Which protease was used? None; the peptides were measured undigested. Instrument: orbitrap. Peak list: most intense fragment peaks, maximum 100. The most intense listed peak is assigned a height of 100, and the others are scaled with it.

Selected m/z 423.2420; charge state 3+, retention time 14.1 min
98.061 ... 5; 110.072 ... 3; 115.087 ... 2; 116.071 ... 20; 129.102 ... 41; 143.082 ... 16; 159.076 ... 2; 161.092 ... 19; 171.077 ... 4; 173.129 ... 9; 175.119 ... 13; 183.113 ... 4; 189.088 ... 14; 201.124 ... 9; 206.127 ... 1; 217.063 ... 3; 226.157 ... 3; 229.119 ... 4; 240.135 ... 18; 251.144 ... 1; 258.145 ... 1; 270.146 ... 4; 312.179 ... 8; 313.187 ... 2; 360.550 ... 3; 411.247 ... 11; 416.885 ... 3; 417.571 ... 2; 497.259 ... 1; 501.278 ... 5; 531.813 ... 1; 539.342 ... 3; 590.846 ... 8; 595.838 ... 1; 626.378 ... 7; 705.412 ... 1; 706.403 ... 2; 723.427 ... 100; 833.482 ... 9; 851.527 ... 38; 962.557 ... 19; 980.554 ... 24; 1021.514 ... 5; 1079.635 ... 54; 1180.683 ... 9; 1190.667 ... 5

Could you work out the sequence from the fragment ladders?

The neutral mass of the precursor (m/z 423.2420, 3+) is 1266.704 Da.

Starting from water plus a proton (19.018), the y series reads from the C-terminus:
y1 175.119: +156.101 = R
y2 312.179: +137.060 = H
y3 411.247: +99.068 = V
y4 539.342: +128.095 = K
y5 626.378: +87.036 = S
y6 723.427: +97.049 = P
y7 851.527: +128.100 = K
y9 1079.635: +228.108 = a gap, perhaps D + L/I, or E + V, or M + P
y10 1180.683: +101.048 = T
Spacing between the final y ion and MH+: 87.03 = S

Result: ST[228.108 Da]KPSKVHR, incomplete where a mass is shown.

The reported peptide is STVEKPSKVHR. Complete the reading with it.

228.108 Da is VE, whose residues add up to 228.111.
Calculated mass 1266.704 Da; observed 1266.704 Da.

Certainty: 0.99
Fragment annotation:
175.119 → y1
312.179 → y2
411.247 → y3
206.127 → y3²⁺
539.342 → y4
626.378 → y5
723.427 → y6
851.527 → y7
1079.635 → y9
360.550 → y9³⁺
1180.683 → y10
590.846 → y10²⁺
189.088 → b2
705.412 → y6-H2O
706.403 → y6-NH3
962.557 → y8-H2O
531.813 → y9-NH3²⁺
171.077 → b2-H2O
270.146 → b3-H2O
161.092 → a2
417.571 → precursor-NH3³⁺
173.129 → internal-TV-CO
183.113 → internal-TV-H2O
201.124 → internal-TV
226.157 → internal-KP
229.119 → internal-VE
240.135 → internal-EK-H2O
258.145 → internal-EK
313.187 → internal-KPS
110.072 → imm. H